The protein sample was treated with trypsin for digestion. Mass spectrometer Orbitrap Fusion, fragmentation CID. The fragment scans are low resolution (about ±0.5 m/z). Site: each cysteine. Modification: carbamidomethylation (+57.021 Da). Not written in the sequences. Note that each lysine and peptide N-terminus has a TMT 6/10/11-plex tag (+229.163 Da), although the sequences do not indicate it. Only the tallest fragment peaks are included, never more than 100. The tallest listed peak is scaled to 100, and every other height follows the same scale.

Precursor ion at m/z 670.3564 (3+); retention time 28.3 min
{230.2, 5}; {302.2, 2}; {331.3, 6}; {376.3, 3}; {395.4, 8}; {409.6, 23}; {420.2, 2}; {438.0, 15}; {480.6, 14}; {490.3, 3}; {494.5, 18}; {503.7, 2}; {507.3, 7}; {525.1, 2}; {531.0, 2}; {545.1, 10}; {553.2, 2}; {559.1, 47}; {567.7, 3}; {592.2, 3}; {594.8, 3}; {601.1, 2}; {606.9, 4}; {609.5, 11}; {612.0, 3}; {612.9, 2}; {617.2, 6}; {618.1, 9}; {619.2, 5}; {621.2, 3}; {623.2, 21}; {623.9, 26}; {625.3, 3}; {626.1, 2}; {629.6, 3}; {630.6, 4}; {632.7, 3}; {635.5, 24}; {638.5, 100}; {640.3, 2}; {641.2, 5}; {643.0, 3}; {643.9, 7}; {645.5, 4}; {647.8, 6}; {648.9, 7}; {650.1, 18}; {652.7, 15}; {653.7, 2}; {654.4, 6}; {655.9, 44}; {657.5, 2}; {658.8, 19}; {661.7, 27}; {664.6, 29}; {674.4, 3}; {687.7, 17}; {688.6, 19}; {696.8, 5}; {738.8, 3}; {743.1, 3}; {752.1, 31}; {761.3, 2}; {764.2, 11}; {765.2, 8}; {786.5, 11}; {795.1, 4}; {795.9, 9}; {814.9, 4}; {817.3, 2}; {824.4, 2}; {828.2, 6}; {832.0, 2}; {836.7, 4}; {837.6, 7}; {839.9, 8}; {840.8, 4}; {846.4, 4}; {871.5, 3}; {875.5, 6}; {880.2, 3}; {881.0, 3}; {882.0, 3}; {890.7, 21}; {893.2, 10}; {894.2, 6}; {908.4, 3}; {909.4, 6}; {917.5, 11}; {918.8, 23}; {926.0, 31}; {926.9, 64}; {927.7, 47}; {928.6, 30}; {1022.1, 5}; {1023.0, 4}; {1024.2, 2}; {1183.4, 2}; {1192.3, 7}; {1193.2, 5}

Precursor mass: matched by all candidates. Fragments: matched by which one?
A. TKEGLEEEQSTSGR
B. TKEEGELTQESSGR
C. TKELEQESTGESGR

TKEGLEEEQSTSGR, labeled A. Matching the b and y ions to the spectrum gives 22 for A, 12 for B and 11 for C.

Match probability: 99%
Ions assigned:
mz,ion
559.1,b6++
752.1,b9++
664.6,p-H2O+++
661.7,y12++
635.5,y6+
409.6,b3++
688.6,b2+
494.5,b5++
438.0,b4++
786.5,b10-H2O++
795.9,b10++
839.9,y13++
507.3,y5+
331.3,b1+